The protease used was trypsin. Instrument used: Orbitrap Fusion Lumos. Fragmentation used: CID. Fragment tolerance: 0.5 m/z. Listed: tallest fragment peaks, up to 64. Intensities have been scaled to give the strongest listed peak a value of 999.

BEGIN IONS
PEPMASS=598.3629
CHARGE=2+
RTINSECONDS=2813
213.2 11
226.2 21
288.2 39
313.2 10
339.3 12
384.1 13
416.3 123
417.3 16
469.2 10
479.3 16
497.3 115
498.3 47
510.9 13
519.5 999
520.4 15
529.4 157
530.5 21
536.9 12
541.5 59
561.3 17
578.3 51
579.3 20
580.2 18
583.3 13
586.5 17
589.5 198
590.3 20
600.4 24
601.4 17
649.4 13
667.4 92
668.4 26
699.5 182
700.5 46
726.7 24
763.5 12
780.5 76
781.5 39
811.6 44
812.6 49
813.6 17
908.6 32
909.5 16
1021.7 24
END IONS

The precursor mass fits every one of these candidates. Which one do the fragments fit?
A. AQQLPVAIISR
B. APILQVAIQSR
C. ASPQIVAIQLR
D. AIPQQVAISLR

C. Series b and y, matched ions: 1 for A, 1 for B, 13 for C and 3 for D.

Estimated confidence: almost certain, 99%
Matched peaks: 288.2: y2, 416.3: y3, 529.4: y4, 600.4: y5, 699.5: y6, 812.6: y7, 519.5: y9(2+), 497.3: b5, 667.4: b7, 780.5: b8, 908.6: b9, 1021.7: b10, 578.3: b6-H2O, 649.4: b7-H2O, 589.5: p-H2O(2+), 417.3: y3+i, 498.3: b5+i, 530.5: y4+i, 668.4: b7+i, 700.5: y6+i, 781.5: b8+i, 813.6: y7+i, 909.5: b9+i